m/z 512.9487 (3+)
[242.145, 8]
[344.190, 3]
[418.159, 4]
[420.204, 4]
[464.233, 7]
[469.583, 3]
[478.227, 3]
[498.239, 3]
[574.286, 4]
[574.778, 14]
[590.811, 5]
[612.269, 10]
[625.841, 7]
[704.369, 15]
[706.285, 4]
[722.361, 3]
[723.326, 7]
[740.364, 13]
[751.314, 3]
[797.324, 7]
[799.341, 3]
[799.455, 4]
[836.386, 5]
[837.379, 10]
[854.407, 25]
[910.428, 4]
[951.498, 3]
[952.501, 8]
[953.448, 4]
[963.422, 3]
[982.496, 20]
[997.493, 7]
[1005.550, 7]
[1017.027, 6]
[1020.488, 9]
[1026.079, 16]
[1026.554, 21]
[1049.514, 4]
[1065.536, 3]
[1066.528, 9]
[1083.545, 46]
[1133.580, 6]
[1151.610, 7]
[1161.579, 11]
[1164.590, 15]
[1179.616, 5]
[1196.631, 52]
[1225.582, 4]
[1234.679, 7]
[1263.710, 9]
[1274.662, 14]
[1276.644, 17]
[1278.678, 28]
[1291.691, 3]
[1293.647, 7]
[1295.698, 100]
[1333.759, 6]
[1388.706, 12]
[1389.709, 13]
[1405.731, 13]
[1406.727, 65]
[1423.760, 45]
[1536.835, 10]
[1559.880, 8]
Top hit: LQVLTKNKDNHNL (near certain)
Elemental formula: C66H113N21O21
Cleavages seen: 10 of 12
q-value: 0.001
Organism: Homo sapiens
Neutral mass: 1535.824 Da
Order not fixed by the main ion series: D9-H11
Peak identities: 242.145 b2, 344.190 int. TKN, 612.269 y5, 722.361 y6-H2O, 723.326 y6-NH3, 740.364 y6, 836.386 y7-H2O, 837.379 y7-NH3, 854.407 y7, 982.496 y8, 1065.536 y9-H2O, 1066.528 y9-NH3, 1083.545 y9, 1179.616 y10-NH3, 1196.631 y10, 1263.710 a11, 1274.662 b11-NH3, 1278.678 y11-NH3, 1291.691 b11, 1295.698 y11, 1388.706 b12-NH3, 1389.709 b12-NH3 isotope, 1405.731 b12, 1406.727 y12-NH3, 1423.760 y12, 1536.835 precursor

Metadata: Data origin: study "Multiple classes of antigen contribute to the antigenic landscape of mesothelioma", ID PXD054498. Taxon: Homo sapiens. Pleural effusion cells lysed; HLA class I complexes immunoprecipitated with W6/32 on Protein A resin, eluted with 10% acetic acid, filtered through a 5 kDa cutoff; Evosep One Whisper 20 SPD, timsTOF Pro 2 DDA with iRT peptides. Sample details: material: pleural effusion cells; clinical group: epithelioid malignant pleural mesothelioma; extract: HLA class I peptides (W6/32 immunoprecipitation). Protease treatment was omitted before the peptides were measured. Analysis was carried out on Bruker Daltonics timsTOF series.